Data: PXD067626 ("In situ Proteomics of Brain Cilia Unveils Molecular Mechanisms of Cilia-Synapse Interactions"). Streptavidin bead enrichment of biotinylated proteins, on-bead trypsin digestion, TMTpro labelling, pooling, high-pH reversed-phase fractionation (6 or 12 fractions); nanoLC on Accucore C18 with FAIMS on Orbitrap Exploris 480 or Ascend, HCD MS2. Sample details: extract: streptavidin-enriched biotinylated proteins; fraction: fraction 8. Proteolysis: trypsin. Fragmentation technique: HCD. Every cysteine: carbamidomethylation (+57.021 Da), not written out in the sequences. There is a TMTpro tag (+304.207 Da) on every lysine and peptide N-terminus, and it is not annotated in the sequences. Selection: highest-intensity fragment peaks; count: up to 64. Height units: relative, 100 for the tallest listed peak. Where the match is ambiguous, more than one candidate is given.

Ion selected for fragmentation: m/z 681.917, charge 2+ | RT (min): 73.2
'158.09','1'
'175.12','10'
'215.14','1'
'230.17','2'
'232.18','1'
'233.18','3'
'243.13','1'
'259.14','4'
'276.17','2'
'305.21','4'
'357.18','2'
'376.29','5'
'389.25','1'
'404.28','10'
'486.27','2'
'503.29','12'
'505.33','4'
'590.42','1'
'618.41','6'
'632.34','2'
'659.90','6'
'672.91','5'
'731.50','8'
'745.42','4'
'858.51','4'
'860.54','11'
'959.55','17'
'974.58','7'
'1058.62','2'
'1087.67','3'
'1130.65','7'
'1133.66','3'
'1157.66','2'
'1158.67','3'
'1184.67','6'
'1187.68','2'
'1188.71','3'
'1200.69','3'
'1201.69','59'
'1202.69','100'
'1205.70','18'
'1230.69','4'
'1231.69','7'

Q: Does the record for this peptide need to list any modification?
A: Nope.

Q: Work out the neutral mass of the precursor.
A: The value is 1361.819 Da, the product of (m/z − 1.00728) and 2.

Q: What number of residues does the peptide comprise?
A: Length: 9 residues.

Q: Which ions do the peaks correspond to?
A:
* 158.09 = y(1)-17
* 175.12 = y(1)
* 259.14 = y(2)-17
* 276.17 = y(2)
* 305.21 = whole tag
* 357.18 = int(LEN)
* 376.29 = a(1)
* 389.25 = y(3)
* 404.28 = b(1)
* 486.27 = y(4)-17
* 503.29 = y(4)
* 505.33 = b(2)
* 590.42 = a(3)
* 618.41 = b(3)
* 632.34 = y(5)
* 672.91 = precursor-18^2
* 731.50 = b(4)
* 745.42 = y(6)
* 858.51 = y(7)
* 860.54 = b(5)
* 959.55 = y(8)
* 974.58 = b(6)
* 1087.67 = b(7)
* 1188.71 = b(8)

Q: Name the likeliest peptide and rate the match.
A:
* VTLLENLTR (confident)

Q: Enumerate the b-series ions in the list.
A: b1, b2, b3, b4, b5, b6, b7 and b8.